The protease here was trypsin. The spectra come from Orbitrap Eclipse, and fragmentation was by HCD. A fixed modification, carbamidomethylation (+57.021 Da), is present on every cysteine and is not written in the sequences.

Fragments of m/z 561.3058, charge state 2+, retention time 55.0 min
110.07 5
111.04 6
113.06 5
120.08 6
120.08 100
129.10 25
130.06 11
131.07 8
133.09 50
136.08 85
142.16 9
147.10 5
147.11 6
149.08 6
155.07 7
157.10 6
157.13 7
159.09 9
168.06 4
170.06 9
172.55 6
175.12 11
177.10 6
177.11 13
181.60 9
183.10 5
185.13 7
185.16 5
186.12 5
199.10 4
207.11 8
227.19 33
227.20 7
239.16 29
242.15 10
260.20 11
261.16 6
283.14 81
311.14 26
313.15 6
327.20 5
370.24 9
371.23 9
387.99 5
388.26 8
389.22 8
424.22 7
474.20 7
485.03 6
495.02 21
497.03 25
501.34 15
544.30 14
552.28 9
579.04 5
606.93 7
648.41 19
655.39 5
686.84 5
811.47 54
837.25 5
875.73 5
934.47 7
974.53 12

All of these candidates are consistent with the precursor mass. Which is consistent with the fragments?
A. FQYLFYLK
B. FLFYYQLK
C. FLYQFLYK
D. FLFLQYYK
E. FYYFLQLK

The answer is FYYFLQLK, option E.

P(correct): 0.99
Labelled peaks: 120.08 imm(F), 129.10 y1-H2O, 136.08 imm(Y), 147.11 y1, 242.15 internal-LQ, 260.20 y2, 261.16 internal-FL, 283.14 a2, 311.14 b2, 370.24 y3-H2O, 371.23 y3-NH3, 388.26 y3, 389.22 internal-FLQ, 424.22 internal-YFL, 474.20 b3, 501.34 y4, 552.28 internal-YFLQ, 648.41 y5, 811.47 y6, 974.53 y7